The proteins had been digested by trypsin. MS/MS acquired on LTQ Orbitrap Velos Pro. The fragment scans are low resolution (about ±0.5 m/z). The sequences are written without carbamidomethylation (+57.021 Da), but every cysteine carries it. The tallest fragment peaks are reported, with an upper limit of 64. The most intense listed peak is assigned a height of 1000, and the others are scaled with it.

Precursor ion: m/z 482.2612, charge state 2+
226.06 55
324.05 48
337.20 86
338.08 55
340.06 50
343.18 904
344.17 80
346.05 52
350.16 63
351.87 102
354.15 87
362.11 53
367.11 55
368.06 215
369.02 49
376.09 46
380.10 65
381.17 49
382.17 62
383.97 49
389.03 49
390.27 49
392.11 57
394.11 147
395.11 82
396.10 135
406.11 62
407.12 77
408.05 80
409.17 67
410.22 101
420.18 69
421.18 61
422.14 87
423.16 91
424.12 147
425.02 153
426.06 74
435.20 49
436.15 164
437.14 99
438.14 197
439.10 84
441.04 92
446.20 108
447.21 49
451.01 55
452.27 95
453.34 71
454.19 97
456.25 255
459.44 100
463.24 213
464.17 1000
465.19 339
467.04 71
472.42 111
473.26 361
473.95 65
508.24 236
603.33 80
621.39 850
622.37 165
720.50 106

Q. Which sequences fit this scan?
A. DKYTLPGGL (secure, 98%)

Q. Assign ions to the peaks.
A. b2-H2O = 226.06, y4 = 343.18, b3 = 407.12, y5 = 456.25, p-H2O²⁺ = 473.26, b4 = 508.24, b5-H2O = 603.33, b5 = 621.39, b5 iso1 = 622.37, y7 = 720.50

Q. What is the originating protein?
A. Transcription factor SOX-2 (Sox2, P48432), residues 125 to 133.